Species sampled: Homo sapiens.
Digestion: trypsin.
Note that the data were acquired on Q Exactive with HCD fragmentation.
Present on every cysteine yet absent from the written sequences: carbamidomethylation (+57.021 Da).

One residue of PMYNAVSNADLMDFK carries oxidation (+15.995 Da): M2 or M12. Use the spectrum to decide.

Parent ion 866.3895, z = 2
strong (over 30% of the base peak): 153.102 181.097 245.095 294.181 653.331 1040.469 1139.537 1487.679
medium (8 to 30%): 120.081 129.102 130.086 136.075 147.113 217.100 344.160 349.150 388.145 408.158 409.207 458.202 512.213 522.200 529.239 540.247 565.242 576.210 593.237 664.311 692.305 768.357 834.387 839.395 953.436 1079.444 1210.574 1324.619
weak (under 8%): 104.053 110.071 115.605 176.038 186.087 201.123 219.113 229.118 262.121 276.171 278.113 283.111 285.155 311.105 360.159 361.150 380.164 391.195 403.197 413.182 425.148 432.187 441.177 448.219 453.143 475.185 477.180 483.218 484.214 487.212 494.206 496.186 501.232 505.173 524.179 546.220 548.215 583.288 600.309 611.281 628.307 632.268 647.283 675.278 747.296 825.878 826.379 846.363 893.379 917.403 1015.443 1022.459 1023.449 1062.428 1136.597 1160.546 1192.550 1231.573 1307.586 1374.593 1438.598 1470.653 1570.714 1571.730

Modified at M2: PM(ox)YNAVSNADLMDFK. Looking at b2 at 245.095, y9 at 1040.469 and y10 at 1139.537, the match is with M2, not with M12.

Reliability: fairly confident
Not ruled out: P(ox)MYNAVSNADLMDFK (doubtful)
Labelled peaks, assuming the first:
- 104.053: imm M
- 120.081: imm F
- 129.102: y1-H2O
- 130.086: y1-NH3
- 136.075: imm Y
- 147.113: y1
- 181.097: b2-CH4SO
- 186.087: internal NA
- 201.123: internal DL-CO
- 217.100: a2
- 229.118: internal DL
- 245.095: b2
- 276.171: y2-H2O
- 278.113: internal YN
- 283.111: internal M(ox)Y-CO
- 285.155: internal NAV
- 294.181: y2
- 311.105: internal M(ox)Y
- 344.160: b3-CH4SO
- 349.150: internal YNA
- 360.159: internal DLM
- 380.164: a3
- 388.145: internal SNAD
- 391.195: y3-H2O
- 408.158: b3
- 409.207: y3
- 425.148: internal M(ox)YN
- 448.219: internal YNAV
- 458.202: b4-CH4SO
- 475.185: internal DLMD
- 494.206: a4
- 496.186: internal M(ox)YNA
- 505.173: b4-NH3
- 522.200: b4
- 529.239: b5-CH4SO
- 540.247: y4
- 565.242: a5
- 576.210: b5-NH3
- 593.237: b5
- 628.307: b6-CH4SO
- 653.331: y5
- 664.311: a6
- 675.278: b6-NH3
- 692.305: b6
- 768.357: y6
- 834.387: precursor-CH4SO(2+)
- 839.395: y7
- 893.379: b8
- 953.436: y8
- 1015.443: b10-CH4SO
- 1022.459: y9-H2O
- 1023.449: y9-NH3
- 1040.469: y9
- 1079.444: b10
- 1139.537: y10
- 1210.574: y11
- 1307.586: y12-NH3
- 1324.619: y12
- 1374.593: b13-CH4SO
- 1438.598: b13
- 1470.653: y13-NH3
- 1487.679: y13
- 1570.714: y14-CH4SO
- 1571.730: y14-CH4SO+i